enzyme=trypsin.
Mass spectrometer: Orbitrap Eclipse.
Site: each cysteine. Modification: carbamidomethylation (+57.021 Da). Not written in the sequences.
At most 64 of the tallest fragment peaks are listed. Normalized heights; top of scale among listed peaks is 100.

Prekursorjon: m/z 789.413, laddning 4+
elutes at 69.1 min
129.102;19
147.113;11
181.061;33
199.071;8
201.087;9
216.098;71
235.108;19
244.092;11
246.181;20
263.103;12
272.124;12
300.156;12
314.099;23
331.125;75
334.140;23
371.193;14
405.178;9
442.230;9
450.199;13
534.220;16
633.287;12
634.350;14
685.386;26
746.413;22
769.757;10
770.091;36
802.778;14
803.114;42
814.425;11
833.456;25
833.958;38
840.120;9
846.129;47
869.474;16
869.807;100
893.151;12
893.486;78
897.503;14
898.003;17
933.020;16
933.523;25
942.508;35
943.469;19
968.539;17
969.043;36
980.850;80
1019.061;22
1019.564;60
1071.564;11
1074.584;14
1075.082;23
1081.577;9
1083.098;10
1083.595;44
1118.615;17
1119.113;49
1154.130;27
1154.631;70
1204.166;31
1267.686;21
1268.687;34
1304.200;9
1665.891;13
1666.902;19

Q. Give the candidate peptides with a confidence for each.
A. SQDFAAEVAAQTAAKPVTTPVKEEPAAAEVK (confidence 99%)

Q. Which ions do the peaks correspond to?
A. 147.113 [y(1) +K] | 246.181 [y(2) +V] | 685.386 [y(7)] | 814.425 [y(8) +E] | 943.469 [y(9) +E] | 1071.564 [y(10) +K] | 1267.686 [y(12) +PV] | 634.350 [y(12)++] | 1665.891 [y(16)] | 833.456 [y(16)++] | 897.503 [y(17)++ +K] | 933.020 [y(18)++ +A] | 968.539 [y(19)++ +A] | 1019.061 [y(20)++ +T] | 1083.098 [y(21)++ +Q] | 1118.615 [y(22)++ +A] | 1154.130 [y(23)++ +A] | 769.757 [y(23)+++] | 802.778 [y(24)+++ +V] | 869.474 [y(26)+++ +AE] | 893.151 [y(27)+++ +A] | 216.098 [b(2) +SQ] | 331.125 [b(3) +D] | 129.102 [y(1)-H2O] | 1074.584 [y(21)-NH3++] | 199.071 [b(2)-NH3] | 314.099 [b(3)-NH3] | 272.124 [int AAE] | 300.156 [int AEV] | 334.140 [int DFA] | 371.193 [int AAEV] | 405.178 [int DFAA] | 833.958 [y(16)++ iso1] | 898.003 [y(17)++ iso1] | 933.523 [y(18)++ iso1] | 969.043 [y(19)++ iso1] | 1075.082 [y(21)-NH3++ iso1] | 1154.631 [y(23)++ iso1] | 1666.902 [y(16) iso1]